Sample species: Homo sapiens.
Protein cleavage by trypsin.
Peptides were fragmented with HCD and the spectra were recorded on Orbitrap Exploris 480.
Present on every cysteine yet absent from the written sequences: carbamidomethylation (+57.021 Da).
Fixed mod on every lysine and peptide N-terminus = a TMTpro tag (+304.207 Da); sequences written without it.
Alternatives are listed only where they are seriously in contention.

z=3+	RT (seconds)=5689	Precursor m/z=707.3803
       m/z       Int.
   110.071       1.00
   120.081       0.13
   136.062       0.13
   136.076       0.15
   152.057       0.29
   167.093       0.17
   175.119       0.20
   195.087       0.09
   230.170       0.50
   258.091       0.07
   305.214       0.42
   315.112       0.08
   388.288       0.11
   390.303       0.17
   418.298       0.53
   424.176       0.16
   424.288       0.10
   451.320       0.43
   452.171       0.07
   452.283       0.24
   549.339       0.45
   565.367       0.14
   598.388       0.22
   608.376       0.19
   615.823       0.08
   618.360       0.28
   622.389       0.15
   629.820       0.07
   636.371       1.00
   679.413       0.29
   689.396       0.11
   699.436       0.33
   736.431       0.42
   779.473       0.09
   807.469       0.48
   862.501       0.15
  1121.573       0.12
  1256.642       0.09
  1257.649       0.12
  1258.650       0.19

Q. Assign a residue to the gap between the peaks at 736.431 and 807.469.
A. The peaks are 71.038 apart, matching alanine (A) with residue mass 71.037.

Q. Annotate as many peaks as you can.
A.
* 110.071 = imm. H
* 120.081 = imm. F
* 136.076 = imm. Y
* 167.093 = int. GH-CO
* 195.087 = int. GH
* 258.091 = int. PC
* 305.214 = whole tag
* 315.112 = int. PCG
* 424.288 = a(1)
* 451.320 = y(1)
* 452.171 = int. PCGH
* 452.283 = b(1)
* 565.367 = b(2)
* 598.388 = y(2)
* 622.389 = b(3)
* 629.820 = b(9)(2+)
* 699.436 = y(3)
* 736.431 = b(4)
* 779.473 = a(5)
* 807.469 = b(5)
* 862.501 = y(4)
* 1121.573 = b(8)

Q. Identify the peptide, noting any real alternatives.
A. FLGNAPCGHYTFK
Assignment confidence: 0.99

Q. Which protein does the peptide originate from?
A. Large ribosomal subunit protein mL46 (MRPL46, Q9H2W6), residues 204 to 216.